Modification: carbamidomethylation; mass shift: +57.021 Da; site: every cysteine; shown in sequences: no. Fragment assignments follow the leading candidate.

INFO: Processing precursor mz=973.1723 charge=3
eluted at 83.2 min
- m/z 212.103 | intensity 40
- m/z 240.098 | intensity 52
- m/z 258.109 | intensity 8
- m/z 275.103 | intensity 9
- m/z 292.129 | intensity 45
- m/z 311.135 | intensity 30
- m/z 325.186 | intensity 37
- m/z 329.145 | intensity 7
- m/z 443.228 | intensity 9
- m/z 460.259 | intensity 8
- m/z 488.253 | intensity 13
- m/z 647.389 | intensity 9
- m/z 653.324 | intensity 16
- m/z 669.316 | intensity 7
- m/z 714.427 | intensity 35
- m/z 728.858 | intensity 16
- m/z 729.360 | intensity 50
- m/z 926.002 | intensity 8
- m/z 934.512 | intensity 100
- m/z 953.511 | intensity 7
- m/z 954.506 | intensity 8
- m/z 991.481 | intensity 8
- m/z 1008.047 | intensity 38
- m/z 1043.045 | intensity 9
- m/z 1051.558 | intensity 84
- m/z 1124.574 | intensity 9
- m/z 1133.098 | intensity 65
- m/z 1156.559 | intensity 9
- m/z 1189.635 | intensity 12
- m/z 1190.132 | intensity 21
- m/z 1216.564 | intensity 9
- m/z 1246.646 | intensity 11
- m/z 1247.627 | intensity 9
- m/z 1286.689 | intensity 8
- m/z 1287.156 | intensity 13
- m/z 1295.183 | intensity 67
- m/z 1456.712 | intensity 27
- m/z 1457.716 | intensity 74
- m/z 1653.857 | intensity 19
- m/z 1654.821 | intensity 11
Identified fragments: 647.39 y5, 714.43 y12²⁺, 934.51 y16²⁺, 1008.05 y17²⁺, 1051.56 y18²⁺, 1133.10 y19²⁺, 1189.64 y20²⁺, 1246.65 y21²⁺, 1295.18 y22²⁺, 258.11 b3, 329.15 b4, 653.32 b7, 926.00 y16-NH3²⁺, 1043.05 y18-NH3²⁺, 1124.57 y19-NH3²⁺, 240.10 b3-H2O, 311.14 b4-H2O, 212.10 int. PN, 325.19 int. PNL, 488.25 int. PNLY, 1190.13 y20²⁺ M+1
Match: [+42.0106]-AGSAPNLYSFPNNDALAQQLRPYVLR
Estimated confidence: 90%
PTMs: acetylation on the N-terminus | Molecular formula: C131H201N37O39 | Mass error: +2.3 ppm | Share of listed intensity explained: 66% | Cleavages seen: 10 of 25 | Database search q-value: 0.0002 | Protein: 6-phosphogluconolactonase (ASPBRDRAFT_52938, A0A1L9UTU5) | Organism: Aspergillus brasiliensis | Measured neutral mass: 2916.495 Da | Stretches of unproven order: A1-S3, P11-D14, A15-R21, P22-R26

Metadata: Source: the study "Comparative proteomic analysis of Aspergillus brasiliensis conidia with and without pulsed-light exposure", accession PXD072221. Organism of origin: Aspergillus brasiliensis CBS 101740. Sample details: strain: CBS 101740; material: conidia; treatment: pulsed light; dose: 1.24 J/cm2. The digest was prepared with trypsin. Acquisition was done on Q Exactive HF.